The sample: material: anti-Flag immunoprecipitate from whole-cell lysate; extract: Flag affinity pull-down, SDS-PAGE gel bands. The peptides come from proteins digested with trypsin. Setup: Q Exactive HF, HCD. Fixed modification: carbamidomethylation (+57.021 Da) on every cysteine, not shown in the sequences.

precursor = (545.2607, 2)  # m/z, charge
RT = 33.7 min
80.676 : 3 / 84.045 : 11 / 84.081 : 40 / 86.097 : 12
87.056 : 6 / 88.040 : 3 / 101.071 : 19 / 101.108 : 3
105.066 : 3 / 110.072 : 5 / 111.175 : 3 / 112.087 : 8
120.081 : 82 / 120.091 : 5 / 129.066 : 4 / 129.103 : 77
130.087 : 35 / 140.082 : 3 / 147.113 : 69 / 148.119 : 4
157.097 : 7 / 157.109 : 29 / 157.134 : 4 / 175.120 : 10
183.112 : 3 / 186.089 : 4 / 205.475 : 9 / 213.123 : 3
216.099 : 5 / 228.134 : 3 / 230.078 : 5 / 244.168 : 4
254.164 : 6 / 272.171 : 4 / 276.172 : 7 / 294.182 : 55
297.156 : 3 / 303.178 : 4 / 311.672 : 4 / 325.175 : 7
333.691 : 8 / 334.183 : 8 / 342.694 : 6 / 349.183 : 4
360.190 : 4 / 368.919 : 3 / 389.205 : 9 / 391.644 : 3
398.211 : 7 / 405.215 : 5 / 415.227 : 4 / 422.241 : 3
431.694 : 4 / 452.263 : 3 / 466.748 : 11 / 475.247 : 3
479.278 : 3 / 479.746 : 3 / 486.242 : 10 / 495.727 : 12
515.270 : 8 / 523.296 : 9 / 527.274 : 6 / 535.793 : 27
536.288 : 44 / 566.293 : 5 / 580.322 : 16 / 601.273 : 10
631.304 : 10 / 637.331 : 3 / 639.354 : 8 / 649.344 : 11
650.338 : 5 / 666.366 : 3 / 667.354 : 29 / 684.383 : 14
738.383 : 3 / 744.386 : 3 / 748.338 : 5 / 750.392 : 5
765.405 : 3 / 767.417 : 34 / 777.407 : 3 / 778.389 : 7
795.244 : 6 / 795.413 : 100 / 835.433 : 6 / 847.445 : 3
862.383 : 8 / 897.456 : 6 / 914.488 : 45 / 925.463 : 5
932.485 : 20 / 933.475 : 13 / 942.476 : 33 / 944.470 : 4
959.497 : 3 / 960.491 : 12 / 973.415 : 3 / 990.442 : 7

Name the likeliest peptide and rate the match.
VGANFDHSSR (very high)

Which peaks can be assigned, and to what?
N immonium 87.056
D immonium 88.040
H immonium 110.072
R-NH3 immonium 112.087
F immonium 120.081
a2 129.103
b2 157.097
y1-H2O 157.109
y1 175.120
b3 228.134
y3 349.183
y7++ 431.694
y4 486.242
y9++ 495.727
y5 601.273
y6 748.338
y7 862.383
y9-NH3 973.415
y9 990.442